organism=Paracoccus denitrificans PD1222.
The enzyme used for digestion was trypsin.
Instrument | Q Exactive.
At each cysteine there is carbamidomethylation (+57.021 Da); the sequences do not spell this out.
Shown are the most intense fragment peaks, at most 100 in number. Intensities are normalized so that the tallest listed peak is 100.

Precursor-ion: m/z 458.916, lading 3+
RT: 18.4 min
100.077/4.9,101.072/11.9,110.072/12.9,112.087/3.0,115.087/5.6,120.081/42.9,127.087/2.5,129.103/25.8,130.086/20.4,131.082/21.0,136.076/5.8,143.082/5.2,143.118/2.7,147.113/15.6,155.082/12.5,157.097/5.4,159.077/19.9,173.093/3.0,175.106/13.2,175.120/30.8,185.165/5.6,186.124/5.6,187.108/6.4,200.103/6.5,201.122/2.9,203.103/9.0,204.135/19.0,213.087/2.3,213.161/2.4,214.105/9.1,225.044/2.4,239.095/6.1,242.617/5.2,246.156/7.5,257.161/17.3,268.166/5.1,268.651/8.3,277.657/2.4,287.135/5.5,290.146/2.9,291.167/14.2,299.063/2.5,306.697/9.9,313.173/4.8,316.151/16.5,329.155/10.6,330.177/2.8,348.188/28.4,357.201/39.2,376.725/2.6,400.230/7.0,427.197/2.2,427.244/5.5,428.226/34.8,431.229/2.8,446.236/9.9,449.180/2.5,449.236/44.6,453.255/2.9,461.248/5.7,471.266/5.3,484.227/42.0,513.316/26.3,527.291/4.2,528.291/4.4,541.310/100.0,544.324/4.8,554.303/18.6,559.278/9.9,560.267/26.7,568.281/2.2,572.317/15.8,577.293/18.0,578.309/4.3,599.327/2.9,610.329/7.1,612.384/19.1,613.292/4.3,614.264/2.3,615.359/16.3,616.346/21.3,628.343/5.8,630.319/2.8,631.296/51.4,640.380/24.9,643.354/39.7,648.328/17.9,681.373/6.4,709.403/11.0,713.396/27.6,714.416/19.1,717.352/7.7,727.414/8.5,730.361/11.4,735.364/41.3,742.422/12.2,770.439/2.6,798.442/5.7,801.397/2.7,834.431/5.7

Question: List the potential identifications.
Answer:
- GRDVLVSAQTGSGK | confident

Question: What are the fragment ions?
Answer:
- immonium Q, 101.072
- immonium R-17, 112.087
- y1-18, 129.103
- y1-17, 130.086
- internal SA-28, 131.082
- y1, 147.113
- internal SA, 159.077
- internal VL-28, 185.165
- y2-18, 186.124
- y2-17, 187.108
- internal AQ, 200.103
- y2, 204.135
- internal VL, 213.161
- internal SAQ, 287.135
- y3, 291.167
- b3, 329.155
- y4-18, 330.177
- y4, 348.188
- a4, 400.230
- b4, 428.226
- y5-18, 431.229
- y5, 449.236
- a5, 513.316
- b5, 541.310
- y6-17, 560.267
- y6, 577.293
- a6, 612.384
- y7-18, 630.319
- b6, 640.380
- y7, 648.328
- b7-18, 709.403
- y8-18, 717.352
- b7, 727.414
- y8, 735.364
- b8, 798.442
- y9, 834.431